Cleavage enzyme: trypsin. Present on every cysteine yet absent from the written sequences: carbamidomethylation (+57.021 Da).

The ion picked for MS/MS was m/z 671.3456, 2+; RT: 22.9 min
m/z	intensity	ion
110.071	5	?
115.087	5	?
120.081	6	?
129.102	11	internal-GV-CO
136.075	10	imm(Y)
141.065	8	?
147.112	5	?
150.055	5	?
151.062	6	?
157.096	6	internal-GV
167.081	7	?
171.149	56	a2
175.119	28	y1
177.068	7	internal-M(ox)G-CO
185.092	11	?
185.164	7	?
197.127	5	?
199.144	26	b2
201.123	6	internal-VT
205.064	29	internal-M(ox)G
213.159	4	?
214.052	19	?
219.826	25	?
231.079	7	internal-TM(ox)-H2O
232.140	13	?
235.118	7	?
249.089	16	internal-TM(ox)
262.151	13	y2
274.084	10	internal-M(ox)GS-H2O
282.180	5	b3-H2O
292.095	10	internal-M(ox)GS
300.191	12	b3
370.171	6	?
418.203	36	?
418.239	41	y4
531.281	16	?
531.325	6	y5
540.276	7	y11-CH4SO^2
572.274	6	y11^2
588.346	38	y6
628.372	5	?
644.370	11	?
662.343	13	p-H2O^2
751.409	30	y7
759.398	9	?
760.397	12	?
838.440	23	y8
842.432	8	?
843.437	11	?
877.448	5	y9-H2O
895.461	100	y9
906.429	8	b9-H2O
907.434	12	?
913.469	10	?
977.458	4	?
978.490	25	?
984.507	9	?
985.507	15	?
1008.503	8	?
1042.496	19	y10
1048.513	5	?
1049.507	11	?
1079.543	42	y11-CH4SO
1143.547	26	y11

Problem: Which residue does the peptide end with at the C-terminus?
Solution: R = arginine.

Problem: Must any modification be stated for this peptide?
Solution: Yes, it carries oxidation on M4.

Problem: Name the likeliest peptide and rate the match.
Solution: VVTM(ox)GSYGIGVSR
Estimated confidence: 0.99
Other possibilities: nothing close

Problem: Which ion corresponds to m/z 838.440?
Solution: For m/z 838.440, the assignment is y8: the last 8 residues (SYGIGVSR), charge 1+.

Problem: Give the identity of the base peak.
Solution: At m/z 895.461 the ion is y9, which denotes the last 9 residues (GSYGIGVSR), charge 1+.

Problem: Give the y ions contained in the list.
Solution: y1, y2, y4, y5, y6, y7, y8, y9, y10 and y11.

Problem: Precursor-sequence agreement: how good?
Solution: That is an error of +0.6 ppm, since the calculated m/z is 671.3452.